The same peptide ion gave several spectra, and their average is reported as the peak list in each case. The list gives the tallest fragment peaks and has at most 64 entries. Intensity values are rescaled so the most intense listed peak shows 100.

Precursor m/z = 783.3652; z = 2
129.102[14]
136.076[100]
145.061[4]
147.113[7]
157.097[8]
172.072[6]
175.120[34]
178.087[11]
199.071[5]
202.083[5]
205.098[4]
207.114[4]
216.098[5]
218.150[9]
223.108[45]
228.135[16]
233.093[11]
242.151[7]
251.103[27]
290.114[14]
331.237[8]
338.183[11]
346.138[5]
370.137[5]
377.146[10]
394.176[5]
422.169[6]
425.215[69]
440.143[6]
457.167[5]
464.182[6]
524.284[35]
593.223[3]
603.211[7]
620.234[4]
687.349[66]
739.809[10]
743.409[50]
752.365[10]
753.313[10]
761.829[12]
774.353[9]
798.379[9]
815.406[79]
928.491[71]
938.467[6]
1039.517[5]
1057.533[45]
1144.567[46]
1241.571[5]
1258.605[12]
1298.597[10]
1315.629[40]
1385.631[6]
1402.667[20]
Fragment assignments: 175.120 [y(1) +R], 338.183 [y(2) +Y], 425.215 [y(3) +S], 524.284 [y(4) +V], 687.349 [y(5) +Y], 815.406 [y(6) +Q], 928.491 [y(7) +L], 1057.533 [y(8) +E], 1144.567 [y(9) +S], 1258.605 [y(10) +N], 1315.629 [y(11) +G], 1402.667 [y(12) +S], 251.103 [b(2) +YS], 422.169 [b(4) +GN], 798.379 [y(6)-NH3], 1039.517 [y(8)-H2O], 1241.571 [y(10)-NH3], 1298.597 [y(11)-NH3], 1385.631 [y(12)-NH3], 233.093 [b(2)-H2O], 290.114 [b(3)-H2O], 620.234 [b(6)-H2O], 223.108 [a(2)], 394.176 [a(4)], 145.061 [int. SG], 172.072 [int. GN], 202.083 [int. NS], 242.151 [int. LQ], 346.138 [int. SGNS], 136.076 [immonium Y]
Proposed sequence: YSGNSELQYVSYR
Probability: 0.99
Formula: C69H100N18O24; Explained intensity: 77%; Bonds covered: 12 of 12; Organism: Escherichia coli; Order not shown by the fragments: none

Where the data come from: The sample originates from Escherichia coli. Fragmentation type: HCD.